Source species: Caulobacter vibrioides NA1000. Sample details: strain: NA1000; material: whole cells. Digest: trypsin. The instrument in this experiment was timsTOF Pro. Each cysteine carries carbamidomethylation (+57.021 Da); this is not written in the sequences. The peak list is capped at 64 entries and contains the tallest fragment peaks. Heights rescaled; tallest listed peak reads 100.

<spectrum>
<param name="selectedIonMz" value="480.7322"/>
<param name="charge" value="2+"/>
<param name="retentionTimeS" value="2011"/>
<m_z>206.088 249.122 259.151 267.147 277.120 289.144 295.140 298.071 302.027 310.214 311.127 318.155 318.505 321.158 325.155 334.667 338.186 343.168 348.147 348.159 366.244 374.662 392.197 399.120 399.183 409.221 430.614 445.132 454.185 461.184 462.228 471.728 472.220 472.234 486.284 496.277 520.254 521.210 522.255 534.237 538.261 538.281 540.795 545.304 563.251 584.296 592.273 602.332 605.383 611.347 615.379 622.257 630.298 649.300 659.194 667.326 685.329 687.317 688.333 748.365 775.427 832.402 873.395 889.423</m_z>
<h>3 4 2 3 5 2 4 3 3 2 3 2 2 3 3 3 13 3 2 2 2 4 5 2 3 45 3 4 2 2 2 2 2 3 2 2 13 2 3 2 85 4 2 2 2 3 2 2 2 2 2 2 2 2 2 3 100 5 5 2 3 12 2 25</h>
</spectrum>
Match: AGFFEAYR [almost certain]
Modifications: none | Molecular formula: C46H61N11O12 | Calculated monoisotopic mass: 959.4501 Da | Error: -0.3 ppm | Share of listed intensity explained: 73% | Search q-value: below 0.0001 | Source protein: Uncharacterized protein (CCNA_00318, A0A0H3C499) | Position in protein: 197-204 | Organism: Caulobacter vibrioides | Neutral mass: 959.450 Da | Residues the ladder does not order: Y7-R8
Ion assignments: 249.122 = int. FE-CO, 277.120 = int. FE, 321.158 = y_2-NH3, 338.186 = y_2, 343.168 = y_5 2+, 348.159 = int. FEA, 392.197 = y_3-NH3, 409.221 = y_3, 471.728 = precursor-H2O 2+, 472.220 = precursor-NH3 2+, 520.254 = y_4-H2O, 534.237 = b_5-H2O, 538.261 = y_4, 667.326 = y_5-H2O, 685.329 = y_5, 832.402 = y_6, 889.423 = y_7